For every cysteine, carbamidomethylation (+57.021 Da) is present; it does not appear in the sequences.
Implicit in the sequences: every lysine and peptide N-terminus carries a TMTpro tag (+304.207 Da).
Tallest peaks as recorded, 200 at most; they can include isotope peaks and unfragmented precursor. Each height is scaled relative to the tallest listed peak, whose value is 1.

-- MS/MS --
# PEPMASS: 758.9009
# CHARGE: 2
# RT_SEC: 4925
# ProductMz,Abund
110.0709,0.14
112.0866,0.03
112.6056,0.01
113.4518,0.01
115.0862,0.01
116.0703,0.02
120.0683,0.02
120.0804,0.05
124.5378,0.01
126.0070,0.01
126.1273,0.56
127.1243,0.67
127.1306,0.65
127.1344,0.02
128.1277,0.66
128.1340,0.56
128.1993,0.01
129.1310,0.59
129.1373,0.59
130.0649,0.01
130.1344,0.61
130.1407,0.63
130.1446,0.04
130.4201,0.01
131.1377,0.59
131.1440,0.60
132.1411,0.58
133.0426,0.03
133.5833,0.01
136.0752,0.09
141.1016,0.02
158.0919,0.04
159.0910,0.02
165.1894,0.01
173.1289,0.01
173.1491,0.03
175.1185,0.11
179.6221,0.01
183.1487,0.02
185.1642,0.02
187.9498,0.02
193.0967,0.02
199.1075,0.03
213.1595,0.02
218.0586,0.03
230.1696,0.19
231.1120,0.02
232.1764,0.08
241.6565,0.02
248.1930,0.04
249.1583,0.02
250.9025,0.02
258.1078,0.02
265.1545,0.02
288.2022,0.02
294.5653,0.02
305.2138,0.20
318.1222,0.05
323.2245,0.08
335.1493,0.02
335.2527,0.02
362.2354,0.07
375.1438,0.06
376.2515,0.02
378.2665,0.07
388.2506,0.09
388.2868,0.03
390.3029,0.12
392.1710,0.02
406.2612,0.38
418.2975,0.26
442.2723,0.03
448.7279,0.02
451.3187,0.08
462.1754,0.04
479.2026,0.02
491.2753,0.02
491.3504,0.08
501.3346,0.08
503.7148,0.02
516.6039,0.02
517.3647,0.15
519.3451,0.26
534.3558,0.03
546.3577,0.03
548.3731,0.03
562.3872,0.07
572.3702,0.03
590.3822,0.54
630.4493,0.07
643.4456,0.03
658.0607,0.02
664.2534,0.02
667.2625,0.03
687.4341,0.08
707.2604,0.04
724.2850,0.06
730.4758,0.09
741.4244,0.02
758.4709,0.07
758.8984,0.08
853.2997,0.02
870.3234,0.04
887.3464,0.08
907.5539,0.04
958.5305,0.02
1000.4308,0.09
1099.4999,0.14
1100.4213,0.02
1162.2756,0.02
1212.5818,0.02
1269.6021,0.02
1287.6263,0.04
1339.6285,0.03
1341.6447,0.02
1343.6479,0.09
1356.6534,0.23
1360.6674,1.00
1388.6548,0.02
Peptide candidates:
- LVIYGGMSGCR (99%)
Modified residues: only the fixed ones
Calculated monoisotopic mass: 1515.7862 Da
Source protein: Host cell factor 1 (Hcfc1, Q61191)
Location: 218-228
Precursor neutral mass: 1515.787 Da
Residues whose order the peaks leave open: none
Fragment annotation: reporter at 127.1243, reporter at 128.1277, reporter at 127.1306, reporter at 130.1407, reporter at 130.1344, reporter at 131.1440, reporter at 129.1373, reporter at 131.1377, reporter at 129.1310, reporter at 132.1411, reporter at 126.1273, reporter at 128.1340, b1 at 418.2975, intact tag at 305.2138, b2 at 517.3647, y10 at 1099.4999, a1 at 390.3029, y1 at 175.1185, immonium Y at 136.0752, y9 at 1000.4308, prec++ at 758.8984, y8 at 887.3464, b3 at 630.4493, y7 at 724.2850, y3-NH3 at 375.1438, y2-NH3 at 318.1222, b6 at 907.5539, y1-NH3 at 158.0919, y8-NH3 at 870.3234, reporter at 130.1446, y7-NH3 at 707.2604, y4-NH3 at 462.1754, y6 at 667.2625, immonium C(cam) at 133.0426, immonium R-NH3 at 112.0866, y4 at 479.2026, y2 at 335.1493, y3 at 392.1710, reporter at 127.1344

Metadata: In terms of species, the sample is from Mus musculus. The digestion used trypsin. Analysis was carried out on Orbitrap Fusion Lumos.